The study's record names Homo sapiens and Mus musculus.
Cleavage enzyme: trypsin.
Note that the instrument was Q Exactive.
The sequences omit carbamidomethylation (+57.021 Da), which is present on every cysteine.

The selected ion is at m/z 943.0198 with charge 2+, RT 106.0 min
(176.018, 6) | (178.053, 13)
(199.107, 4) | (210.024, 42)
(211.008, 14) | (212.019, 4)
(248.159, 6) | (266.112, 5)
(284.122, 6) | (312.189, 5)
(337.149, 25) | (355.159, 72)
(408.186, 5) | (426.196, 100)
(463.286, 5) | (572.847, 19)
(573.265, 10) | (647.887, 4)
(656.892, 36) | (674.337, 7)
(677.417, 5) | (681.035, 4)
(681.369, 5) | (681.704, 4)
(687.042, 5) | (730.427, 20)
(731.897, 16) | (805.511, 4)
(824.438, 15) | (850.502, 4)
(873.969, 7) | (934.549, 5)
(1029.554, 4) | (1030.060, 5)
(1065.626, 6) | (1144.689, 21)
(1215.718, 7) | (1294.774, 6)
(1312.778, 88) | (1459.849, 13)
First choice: VN(-nh3)SAAFPAPIEKTISKTK
Est. probability: 0.70
Observed mass: 1884.025 Da
Labelled peaks: 248.159 y2, 266.112 b3-H2O, 284.122 b3, 337.149 b4-H2O, 355.159 b4, 408.186 b5-H2O, 426.196 b5, 463.286 y4, 572.847 y10^2, 573.265 b6, 647.887 y12-H2O^2, 656.892 y12^2, 677.417 y6, 730.427 y13^2, 805.511 y7, 934.549 y8, 1144.689 y10, 1215.718 y11, 1294.774 y12-H2O, 1312.778 y12, 1459.849 y13